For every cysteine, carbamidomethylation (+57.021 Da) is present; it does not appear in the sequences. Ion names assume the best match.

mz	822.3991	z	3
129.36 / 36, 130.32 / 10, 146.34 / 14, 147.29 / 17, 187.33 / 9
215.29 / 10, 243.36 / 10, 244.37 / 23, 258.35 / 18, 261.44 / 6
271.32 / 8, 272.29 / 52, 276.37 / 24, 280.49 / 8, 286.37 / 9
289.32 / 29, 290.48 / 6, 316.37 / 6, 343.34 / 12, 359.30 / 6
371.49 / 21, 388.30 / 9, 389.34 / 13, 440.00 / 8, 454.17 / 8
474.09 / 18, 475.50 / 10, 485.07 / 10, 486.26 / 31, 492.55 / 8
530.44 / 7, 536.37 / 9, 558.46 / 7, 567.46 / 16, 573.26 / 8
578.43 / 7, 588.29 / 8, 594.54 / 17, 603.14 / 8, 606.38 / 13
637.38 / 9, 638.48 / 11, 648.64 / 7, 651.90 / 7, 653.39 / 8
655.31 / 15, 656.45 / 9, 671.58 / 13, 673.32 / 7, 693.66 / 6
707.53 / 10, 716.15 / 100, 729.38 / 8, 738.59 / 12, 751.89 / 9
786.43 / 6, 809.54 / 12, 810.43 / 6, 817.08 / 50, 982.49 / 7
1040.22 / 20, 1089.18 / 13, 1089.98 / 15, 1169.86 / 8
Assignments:
y1 +K 147.29
y2 +E 276.37
y3 +I 389.34
y4 +F 536.37
y5 +T 637.38
y6 +T 738.59
y7 +A 809.54
y8 2+ +H 474.09
y9 2+ +I 530.44
y10 2+ +K 594.54
y11 2+ +D 651.90
y12 2+ +E 716.15
y17 2+ 982.49
y17 3+ 655.31
y18 3+ +D 693.66
y19 2+ +V 1089.18
b2 +QC 289.32
b3 +V 388.30
y1-H2O 129.36
y2-H2O 258.35
y12-H2O 2+ 707.53
b2-H2O 271.32
b2-NH3 272.29
b4-NH3 486.26
b6-H2O 673.32
b7-H2O 786.43
a2 261.44
b5-NH3 or b10-H2O 2+ 573.26
y7 13C 810.43
Suggested sequence: QCVDSTLTEEDKIHATTFIEK, 99%
Mods: only the fixed ones
Chemical formula: C105H169N27O39S
Calculated mass: 2464.1792 Da
Error: -1.5 ppm
Intensity explained: 56%
Stretches of unproven order: Q1-C2, S5-E9

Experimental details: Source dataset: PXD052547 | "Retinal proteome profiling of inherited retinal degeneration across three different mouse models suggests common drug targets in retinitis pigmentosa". The sample derives from Mus musculus. Proteins were cut into peptides with trypsin. Acquired on Orbitrap Fusion Lumos with HCD. The fragment scans are low resolution (about ±0.5 m/z).